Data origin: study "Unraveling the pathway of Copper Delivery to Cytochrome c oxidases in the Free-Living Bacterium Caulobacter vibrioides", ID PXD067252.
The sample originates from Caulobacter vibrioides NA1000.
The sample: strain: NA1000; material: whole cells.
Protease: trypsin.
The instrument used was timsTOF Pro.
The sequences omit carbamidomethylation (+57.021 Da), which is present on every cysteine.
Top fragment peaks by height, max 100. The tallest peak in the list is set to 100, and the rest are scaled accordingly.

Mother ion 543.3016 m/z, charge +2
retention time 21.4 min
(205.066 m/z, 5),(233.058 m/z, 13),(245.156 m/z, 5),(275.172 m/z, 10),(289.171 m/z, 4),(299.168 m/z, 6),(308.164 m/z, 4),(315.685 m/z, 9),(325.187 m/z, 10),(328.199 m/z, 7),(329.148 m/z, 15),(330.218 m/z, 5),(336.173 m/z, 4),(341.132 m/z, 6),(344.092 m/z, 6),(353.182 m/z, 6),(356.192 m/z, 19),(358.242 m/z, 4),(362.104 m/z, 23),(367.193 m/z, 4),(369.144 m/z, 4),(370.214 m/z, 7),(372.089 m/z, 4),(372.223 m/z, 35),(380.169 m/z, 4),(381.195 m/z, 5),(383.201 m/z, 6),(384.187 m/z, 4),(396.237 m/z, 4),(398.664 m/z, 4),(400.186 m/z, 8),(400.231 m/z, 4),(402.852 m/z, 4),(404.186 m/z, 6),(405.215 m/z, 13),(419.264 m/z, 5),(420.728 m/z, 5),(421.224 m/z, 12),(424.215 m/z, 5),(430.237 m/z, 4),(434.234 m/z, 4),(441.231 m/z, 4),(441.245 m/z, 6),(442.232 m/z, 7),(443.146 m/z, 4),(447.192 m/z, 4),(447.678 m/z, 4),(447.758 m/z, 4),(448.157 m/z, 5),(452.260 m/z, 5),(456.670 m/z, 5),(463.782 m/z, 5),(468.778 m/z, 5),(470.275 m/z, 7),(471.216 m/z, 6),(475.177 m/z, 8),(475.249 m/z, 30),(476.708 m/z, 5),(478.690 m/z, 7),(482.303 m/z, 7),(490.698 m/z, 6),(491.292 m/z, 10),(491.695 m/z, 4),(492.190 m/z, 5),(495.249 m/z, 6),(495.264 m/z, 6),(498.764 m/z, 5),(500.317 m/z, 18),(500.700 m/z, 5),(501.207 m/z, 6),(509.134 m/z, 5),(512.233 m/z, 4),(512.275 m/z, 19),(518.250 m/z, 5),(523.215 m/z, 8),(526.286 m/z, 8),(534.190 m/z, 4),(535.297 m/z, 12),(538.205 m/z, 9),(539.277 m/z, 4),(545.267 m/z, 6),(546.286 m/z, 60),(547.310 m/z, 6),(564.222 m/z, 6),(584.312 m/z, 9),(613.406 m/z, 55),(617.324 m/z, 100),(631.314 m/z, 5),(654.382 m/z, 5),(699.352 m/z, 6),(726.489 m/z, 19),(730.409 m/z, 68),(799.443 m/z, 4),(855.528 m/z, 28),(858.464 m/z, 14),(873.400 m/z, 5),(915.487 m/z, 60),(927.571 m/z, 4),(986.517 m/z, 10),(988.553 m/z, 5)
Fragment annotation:
ion	m/z
y5	475.249
y6 +A	546.286
y7 +A	617.324
y8 +L	730.409
y9 +Q	858.464
y10 +G	915.487
y11 +A	986.517
b4	356.192
y9-H2O++	420.728
y9-NH3++	421.224
a4	328.199
GQL internal	299.168
Putative peptide: VAGQLAAAADAK [99%]
Formula: C46H80N14O16; Calculated monoisotopic mass: 1084.5877 Da; Precursor error: +0.9 ppm; Backbone bonds with an ion: 7 of 11; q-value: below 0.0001; Protein match: Zinc-finger pilus regulatory protein ZitP (zitP, A0A0H3CAB7); Protein's organism: Caulobacter vibrioides; Observed mass: 1084.589 Da; Order not fixed by the main ion series: A8-K12